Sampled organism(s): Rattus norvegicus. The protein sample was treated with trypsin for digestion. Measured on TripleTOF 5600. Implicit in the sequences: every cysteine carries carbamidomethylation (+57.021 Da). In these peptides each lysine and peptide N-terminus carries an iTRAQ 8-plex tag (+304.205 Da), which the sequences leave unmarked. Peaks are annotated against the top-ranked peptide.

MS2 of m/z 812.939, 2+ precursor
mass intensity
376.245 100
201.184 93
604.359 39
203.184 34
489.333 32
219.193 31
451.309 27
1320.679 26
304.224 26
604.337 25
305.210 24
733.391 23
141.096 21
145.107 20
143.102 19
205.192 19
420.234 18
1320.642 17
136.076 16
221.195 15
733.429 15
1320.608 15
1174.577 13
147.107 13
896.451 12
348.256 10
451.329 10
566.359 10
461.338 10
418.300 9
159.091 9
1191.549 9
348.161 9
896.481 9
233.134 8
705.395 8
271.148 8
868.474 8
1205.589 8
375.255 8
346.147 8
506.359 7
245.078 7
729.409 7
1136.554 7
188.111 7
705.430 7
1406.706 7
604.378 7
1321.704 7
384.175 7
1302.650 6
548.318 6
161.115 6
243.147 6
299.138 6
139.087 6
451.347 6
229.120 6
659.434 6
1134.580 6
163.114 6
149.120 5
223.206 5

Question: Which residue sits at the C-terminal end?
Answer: Residue: lysine (K).

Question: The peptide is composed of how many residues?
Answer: It has 8 residues.

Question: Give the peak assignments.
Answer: 136.076 immonium Y, 305.210 whole tag, 348.256 a1, 376.245 b1, 461.338 a2, 489.333 b2, 604.359 b3, 729.409 y3, 733.391 b4, 868.474 a5, 896.481 b5, 1136.554 y6, 1174.577 b7

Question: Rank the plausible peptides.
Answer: ALDEYYDK
Chance of being right: 99%

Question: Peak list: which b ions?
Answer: b1, b2, b3, b4, b5 and b7.

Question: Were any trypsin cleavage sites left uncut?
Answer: None present.

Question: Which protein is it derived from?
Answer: V-type proton ATPase catalytic subunit A (Atp6v1a, A0A1W2Q641), residues 506 to 513.

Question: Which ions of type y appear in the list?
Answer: y3 and y6.